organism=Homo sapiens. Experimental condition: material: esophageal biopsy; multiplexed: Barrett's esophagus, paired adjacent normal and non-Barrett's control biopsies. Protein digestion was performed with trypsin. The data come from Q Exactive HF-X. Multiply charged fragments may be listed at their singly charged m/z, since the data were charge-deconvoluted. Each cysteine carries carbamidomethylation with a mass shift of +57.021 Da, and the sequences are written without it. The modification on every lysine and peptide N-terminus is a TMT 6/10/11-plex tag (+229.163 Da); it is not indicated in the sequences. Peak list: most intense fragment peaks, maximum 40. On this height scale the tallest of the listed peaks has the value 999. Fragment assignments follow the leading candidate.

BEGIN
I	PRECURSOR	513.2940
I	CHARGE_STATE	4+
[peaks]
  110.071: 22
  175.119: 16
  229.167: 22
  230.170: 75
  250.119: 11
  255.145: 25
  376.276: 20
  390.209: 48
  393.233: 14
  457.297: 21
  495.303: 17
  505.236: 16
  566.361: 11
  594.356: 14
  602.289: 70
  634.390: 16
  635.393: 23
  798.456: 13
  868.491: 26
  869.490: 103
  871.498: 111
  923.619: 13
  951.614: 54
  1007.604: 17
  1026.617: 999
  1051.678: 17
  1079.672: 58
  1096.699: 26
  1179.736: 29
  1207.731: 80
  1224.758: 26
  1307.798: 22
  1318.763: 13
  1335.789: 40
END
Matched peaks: {"110.071": "imm. H", "175.119": "y1", "230.170": "cleaved tag", "390.209": "y4", "457.297": "b2", "505.236": "y5", "566.361": "a3", "594.356": "b3", "602.289": "y6", "923.619": "a4", "951.614": "b4", "1051.678": "a5", "1079.672": "b5", "1179.736": "a6", "1207.731": "b6", "1307.798": "a7", "1318.763": "b7-NH3", "1335.789": "b7"}
Best hit: VQHKQQQLPDGTGR [secure, 99%]
Modifications: only the fixed ones; Theoretical neutral mass: 2049.1485 Da; Precursor mass error: -0.8 ppm; Bonds covered: 10 of 13